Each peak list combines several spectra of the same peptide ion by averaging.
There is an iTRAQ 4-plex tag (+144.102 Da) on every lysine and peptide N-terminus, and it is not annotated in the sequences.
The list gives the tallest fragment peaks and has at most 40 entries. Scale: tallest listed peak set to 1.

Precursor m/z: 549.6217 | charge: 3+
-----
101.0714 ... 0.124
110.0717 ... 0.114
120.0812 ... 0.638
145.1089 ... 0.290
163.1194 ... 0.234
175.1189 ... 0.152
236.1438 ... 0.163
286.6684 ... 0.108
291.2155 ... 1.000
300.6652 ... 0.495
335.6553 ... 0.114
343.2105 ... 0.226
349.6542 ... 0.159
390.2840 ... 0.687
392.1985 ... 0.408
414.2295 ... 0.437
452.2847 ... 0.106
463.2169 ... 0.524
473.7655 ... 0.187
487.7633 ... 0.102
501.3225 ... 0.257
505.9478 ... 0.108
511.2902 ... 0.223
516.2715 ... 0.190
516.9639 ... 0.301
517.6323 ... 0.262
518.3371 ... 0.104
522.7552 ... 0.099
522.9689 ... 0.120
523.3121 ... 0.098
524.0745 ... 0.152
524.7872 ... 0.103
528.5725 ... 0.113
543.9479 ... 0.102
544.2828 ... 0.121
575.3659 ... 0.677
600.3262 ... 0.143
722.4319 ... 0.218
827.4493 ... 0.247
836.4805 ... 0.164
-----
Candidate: TRS(ph)EINFGQVK
Confidence: 70%
Could also be: T(ph)RSEINFGQVK, 30%
The fragments leave the site open.
Protein match: Mitogen-activated protein kinase kinase kinase kinase 3 (Map4k3, Q99JP0)
Species: Mus musculus
Interpreted peaks (top candidate):
y1 291.2155
y2 390.2840
y3 518.3371
y4 575.3659
y5 722.4319
y6 836.4805
b4^2+ 349.6542
b6^2+ 463.2169
y3-NH3 501.3225
b3-H3PO4^2+ 236.1438
b4-H3PO4 600.3262
b4-H3PO4^2+ 300.6652
b6-H3PO4 827.4493
b6-H3PO4^2+ 414.2295
b7-H3PO4^2+ 487.7633
b8-H3PO4^2+ 516.2715
precursor-H3PO4^3+ 516.9639
precursor-NH3^3+ 543.9479
imm. Q 101.0714
imm. F 120.0812
intact tag 145.1089
precursor-NH3^3+ isotope 544.2828

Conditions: The origin of the sample is Mus musculus. These are HCD spectra.